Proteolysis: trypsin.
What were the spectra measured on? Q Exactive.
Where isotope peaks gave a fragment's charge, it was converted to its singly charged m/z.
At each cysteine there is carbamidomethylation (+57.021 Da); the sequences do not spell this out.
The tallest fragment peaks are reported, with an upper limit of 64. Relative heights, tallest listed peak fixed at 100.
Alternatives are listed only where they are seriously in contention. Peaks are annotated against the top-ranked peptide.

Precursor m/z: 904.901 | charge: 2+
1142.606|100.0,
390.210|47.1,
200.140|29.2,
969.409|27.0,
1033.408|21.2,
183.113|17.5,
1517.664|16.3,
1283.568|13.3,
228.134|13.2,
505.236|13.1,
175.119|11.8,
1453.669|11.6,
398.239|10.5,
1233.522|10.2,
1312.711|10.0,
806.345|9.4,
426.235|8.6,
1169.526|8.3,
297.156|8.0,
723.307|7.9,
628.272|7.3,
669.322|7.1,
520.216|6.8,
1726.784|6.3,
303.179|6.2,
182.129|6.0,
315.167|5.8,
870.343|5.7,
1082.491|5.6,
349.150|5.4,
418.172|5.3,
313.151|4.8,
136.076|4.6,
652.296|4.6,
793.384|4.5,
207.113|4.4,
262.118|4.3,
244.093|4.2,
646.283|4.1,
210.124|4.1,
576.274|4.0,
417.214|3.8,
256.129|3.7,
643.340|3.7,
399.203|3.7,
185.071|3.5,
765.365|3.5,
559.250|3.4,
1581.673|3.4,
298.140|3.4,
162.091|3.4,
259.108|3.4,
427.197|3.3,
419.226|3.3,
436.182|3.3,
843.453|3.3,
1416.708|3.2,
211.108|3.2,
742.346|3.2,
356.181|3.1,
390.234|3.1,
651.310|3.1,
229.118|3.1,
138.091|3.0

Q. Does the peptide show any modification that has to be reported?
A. Yes, oxidation on M9 and oxidation on M10.

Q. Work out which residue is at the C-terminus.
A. R (arginine).

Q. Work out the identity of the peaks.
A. 175.119 y1 +R, 303.179 y3 +GA, 390.210 y4 +S, 505.236 y5 +D, 723.307 y7 +M(ox)A, 870.343 y8 +M(ox), 1033.408 y9 +Y, 1581.673 y14, 228.134 b2 +QV, 315.167 b3 +S, 576.274 b5 +FN, 1233.522 b10, 806.345 y8-CH4SO, 969.409 y9-CH4SO, 1082.491 y10-CH4SO, 1169.526 y11-CH4SO, 1283.568 y12-CH4SO, 1517.664 y14-CH4SO, 210.124 b2-H2O, 211.108 b2-NH3, 297.156 b3-H2O, 298.140 b3-NH3, 559.250 b5-NH3, 646.283 b6-NH3, 200.140 a2, 349.150 internal SFN, 436.182 internal SFNS, 136.076 imm(Y)

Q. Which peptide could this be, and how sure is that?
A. QVSFNSIYM(ox)M(ox)ADSGAR 99%

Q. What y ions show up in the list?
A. y1, y3, y4, y5, y7, y8, y9 and y14.